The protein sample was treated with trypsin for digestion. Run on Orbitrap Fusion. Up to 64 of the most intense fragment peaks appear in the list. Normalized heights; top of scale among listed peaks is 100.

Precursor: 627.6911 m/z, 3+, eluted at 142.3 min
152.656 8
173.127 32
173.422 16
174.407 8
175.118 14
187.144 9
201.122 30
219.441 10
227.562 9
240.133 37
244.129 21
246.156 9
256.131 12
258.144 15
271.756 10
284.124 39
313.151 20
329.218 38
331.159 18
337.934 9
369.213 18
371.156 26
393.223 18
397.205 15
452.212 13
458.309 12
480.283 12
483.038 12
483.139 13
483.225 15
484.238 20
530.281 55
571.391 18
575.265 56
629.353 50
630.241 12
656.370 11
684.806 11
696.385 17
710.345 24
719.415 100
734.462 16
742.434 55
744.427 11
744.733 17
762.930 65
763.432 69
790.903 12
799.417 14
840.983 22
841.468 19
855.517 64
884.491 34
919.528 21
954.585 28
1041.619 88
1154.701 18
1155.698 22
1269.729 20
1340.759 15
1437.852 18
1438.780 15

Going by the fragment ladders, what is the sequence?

The precursor at m/z 627.6911 with charge 3+ has a neutral mass of 1880.051 Da.

The y-ion series, read from the C-terminus, with a start of 19.018 (water plus a proton):
y1 175.118: +156.100 = R
y2 246.156: +71.038 = A
y3 393.223: +147.067 = F
y4 530.281: +137.058 = H
y5 629.353: +99.072 = V
y6 742.434: +113.081 = L/I
y7 855.517: +113.083 = L/I
y8 954.585: +99.068 = V
y9 1041.619: +87.034 = S
y10 1154.701: +113.082 = L/I
y11 1269.729: +115.028 = D
y12 1340.759: +71.030 = A
MH+ - last y ion: 540.30 = a gap (residues unknown)

b series from the N-terminal end, starting value H+ (1.007):
b2 201.122: +200.115 = maybe L/I + S, or T + V; order not shown
b3 258.144: +57.022 = G

Between the cleavages of b 258.144 and y 1340.759, by the precursor mass: 283.16 = a gap (residues unknown)

Together the steps give {200.115}G{283.16}ADLSVLLVHFAR, with each open stretch written as its mass. L stands for leucine or isoleucine, which have the same mass.

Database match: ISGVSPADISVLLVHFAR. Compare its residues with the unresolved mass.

Gap 200.115 -> IS (200.116)
Gap 283.16 -> VSP (283.153)
The whole peptide comes to 1880.052 Da, against 1880.051 measured.

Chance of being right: 99%
Peak annotations: [(173.127, "a2"), (175.118, "y1"), (201.122, "b2"), (240.133, "b3-H2O"), (244.129, "SGV internal"), (246.156, "y2"), (256.131, "SPA internal"), (258.144, "b3"), (284.124, "PAD internal"), (331.159, "SGVS internal"), (371.156, "SPAD internal"), (393.223, "y3"), (397.205, "PADI internal"), (484.238, "PADIS internal"), (530.281, "y4"), (629.353, "y5"), (719.415, "y13^2"), (742.434, "y6"), (762.930, "y14^2"), (763.432, "y14^2 M+1"), (855.517, "y7"), (884.491, "y17^2"), (954.585, "y8"), (1041.619, "y9"), (1154.701, "y10"), (1155.698, "y10 M+1"), (1269.729, "y11"), (1340.759, "y12")]